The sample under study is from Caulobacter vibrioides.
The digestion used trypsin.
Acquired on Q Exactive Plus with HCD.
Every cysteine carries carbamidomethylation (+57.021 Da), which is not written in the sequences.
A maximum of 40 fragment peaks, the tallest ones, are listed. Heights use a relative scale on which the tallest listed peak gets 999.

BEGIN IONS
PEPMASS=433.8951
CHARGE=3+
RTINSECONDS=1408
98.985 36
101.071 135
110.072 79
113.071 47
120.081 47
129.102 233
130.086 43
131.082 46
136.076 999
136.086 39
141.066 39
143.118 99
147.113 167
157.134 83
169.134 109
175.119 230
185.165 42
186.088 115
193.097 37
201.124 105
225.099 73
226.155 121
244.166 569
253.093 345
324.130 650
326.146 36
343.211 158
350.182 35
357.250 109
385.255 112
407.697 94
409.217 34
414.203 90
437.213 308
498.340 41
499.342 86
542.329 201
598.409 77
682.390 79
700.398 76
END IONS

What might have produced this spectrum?
1) DHALYGTGQLPK: 0.99

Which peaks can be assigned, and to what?
immonium Q	101.071
immonium H	110.072
y1-H2O	129.102
y1-NH3	130.086
immonium Y	136.076
y1	147.113
int. GQ	186.088
a2	225.099
y2-H2O	226.155
y2	244.166
b2	253.093
b3	324.130
y3	357.250
a4	409.217
b4	437.213
y5	542.329
y7-H2O	682.390
y7	700.398

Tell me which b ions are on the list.
b2, b3 and b4.

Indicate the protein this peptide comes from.
Serine--tRNA ligase (serS, B8GX53), residues 207 to 218.

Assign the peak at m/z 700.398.
m/z 700.398 = y7; the last 7 residues (GTGQLPK), charge 1+.

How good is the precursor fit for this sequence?
Against the calculated m/z of 433.8946, the error is +1.2 ppm.